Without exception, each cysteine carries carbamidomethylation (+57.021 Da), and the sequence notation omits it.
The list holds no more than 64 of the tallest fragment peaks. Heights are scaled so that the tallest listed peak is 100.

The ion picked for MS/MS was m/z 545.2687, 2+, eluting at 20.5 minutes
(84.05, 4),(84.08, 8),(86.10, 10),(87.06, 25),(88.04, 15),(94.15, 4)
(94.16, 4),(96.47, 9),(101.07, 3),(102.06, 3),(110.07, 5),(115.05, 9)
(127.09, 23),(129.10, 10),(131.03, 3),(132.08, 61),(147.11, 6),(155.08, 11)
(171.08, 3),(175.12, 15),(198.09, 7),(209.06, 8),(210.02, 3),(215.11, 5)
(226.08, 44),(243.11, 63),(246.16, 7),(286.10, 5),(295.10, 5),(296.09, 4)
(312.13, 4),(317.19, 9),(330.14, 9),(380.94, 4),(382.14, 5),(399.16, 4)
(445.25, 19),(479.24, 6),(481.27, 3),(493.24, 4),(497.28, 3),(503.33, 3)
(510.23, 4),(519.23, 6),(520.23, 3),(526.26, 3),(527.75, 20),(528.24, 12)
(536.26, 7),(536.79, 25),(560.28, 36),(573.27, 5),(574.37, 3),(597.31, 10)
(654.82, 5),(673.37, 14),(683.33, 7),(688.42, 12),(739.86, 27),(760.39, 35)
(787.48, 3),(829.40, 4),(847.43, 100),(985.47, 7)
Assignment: NQSSIDQAAR
Chance of being right: 0.99
Formula: C42H72N16O18 | Calculated monoisotopic mass: 1088.5210 Da | Explained intensity: 54% | Protein: Receptor expression-enhancing protein (WBGene00278347, A0A2A6CCT6) | Protein positions: 152-161 | Species: Pristionchus pacificus | Precursor neutral mass: 1088.523 Da
Peak assignments:
175.12 → y(1)
246.16 → y(2)
317.19 → y(3)
445.25 → y(4)
560.28 → y(5)
673.37 → y(6)
760.39 → y(7)
847.43 → y(8)
243.11 → b(2)
330.14 → b(3)
479.24 → y(9)-H2O^2+
226.08 → b(2)-NH3
312.13 → b(3)-H2O
399.16 → b(4)-H2O
87.06 → a(1)
215.11 → a(2)
536.26 → prec-H2O^2+
84.05 → immonium Q-NH3
86.10 → immonium L/I
88.04 → immonium D
101.07 → immonium Q

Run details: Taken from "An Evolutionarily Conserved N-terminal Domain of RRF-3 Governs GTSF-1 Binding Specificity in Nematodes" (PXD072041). Species in the dataset: Caenorhabditis briggsae and Pristionchus pacificus. The study tests whether the nematode GTSF-1 binds the RNA-dependent RNA polymerase RRF-3, rather than PIWI, across nematode species, and maps the binding domain. Immunoprecipitation with mass spectrometry of GTSF-1 from gravid adult lysates of C. briggsae and P. pacificus was compared with rabbit IgG control pull-downs or gtsf-1 deletion animals, with 4 biological replicates. Recorded for this sample: material: whole animals (gravid adults); genotype: wild type; treatment: IgG control (rabbit IgG); time: adult; extract: immunoprecipitation. The digesting enzyme was trypsin. The instrument in this experiment was Q Exactive Plus; ions were fragmented by HCD.